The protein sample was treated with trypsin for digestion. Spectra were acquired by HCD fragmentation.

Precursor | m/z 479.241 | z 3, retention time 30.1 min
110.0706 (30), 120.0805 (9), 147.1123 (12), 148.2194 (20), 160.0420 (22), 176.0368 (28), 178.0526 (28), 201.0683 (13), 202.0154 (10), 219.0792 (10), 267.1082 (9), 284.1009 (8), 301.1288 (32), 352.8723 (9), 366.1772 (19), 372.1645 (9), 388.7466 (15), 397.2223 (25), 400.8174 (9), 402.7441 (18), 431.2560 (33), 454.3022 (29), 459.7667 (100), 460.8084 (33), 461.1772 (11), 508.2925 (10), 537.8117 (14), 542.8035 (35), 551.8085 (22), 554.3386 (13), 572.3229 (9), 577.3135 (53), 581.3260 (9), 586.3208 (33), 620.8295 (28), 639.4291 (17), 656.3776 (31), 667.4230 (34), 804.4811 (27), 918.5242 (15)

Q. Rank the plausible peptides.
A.
- RVLGQLHGGPSSC(+125.05), 99%

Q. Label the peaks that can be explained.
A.
459.77: b9²⁺
542.80: b11-H2O²⁺
667.42: b6
586.32: b12-H2O²⁺
431.26: b8²⁺
110.07: imm(H)
804.48: b7
551.81: b11²⁺
402.74: b7²⁺
639.43: a6
918.52: b9
554.34: b5
508.29: b10²⁺
120.08: b2-NH3²⁺